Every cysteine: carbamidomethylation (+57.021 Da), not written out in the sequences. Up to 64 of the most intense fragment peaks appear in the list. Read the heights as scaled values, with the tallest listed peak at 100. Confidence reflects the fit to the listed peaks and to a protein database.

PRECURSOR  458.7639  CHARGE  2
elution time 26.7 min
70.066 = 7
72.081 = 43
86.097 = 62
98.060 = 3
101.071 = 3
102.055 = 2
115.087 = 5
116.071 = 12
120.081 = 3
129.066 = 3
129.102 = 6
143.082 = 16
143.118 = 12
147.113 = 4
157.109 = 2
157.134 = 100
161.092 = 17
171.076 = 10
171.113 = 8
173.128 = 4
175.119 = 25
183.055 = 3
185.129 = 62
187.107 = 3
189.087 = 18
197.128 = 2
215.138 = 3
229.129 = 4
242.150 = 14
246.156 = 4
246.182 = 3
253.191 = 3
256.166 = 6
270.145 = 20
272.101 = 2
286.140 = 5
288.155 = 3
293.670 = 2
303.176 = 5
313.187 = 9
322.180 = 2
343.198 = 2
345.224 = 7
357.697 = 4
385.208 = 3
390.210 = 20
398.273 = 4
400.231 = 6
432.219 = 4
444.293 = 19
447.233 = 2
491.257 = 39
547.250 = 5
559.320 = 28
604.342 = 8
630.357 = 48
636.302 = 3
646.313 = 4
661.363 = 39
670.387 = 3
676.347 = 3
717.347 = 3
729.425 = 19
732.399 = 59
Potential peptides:
- ALAGLTGSAR - 0.99
Modified residues: none
Chemical formula: C38H69N13O13
Error: -0.6 ppm
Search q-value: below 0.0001
Source protein: Dihydrolipoamide acetyltransferase component of pyruvate dehydrogenase complex (aceF, Q0RUI8)
Neutral mass: 915.513 Da
Interpreted peaks:
y1: 175.119
y2: 246.156
y4: 390.210
y5: 491.257
y6: 604.342
y7: 661.363
y8: 732.399
b2: 185.129
b3: 256.166
b4: 313.187
y1-H2O: 157.109
y2-NH3: 229.129
y6-H2O^2: 293.670
y7-H2O^2: 322.180
y8-H2O^2: 357.697
a2: 157.134
internal AG-CO: 101.071
internal AG: 129.066
internal GL-CO: 143.118
internal GL: 171.113
internal LT-H2O: 197.128
internal LT: 215.138
internal LAG: 242.150
internal AGLT: 343.198
immonium L/I: 86.097

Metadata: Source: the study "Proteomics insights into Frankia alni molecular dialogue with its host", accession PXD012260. The sample material stems from Frankia alni ACN14a. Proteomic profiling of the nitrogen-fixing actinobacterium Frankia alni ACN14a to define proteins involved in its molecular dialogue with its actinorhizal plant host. The sample: strain: ACN14a. The digestion used trypsin. Instrument | Q Exactive.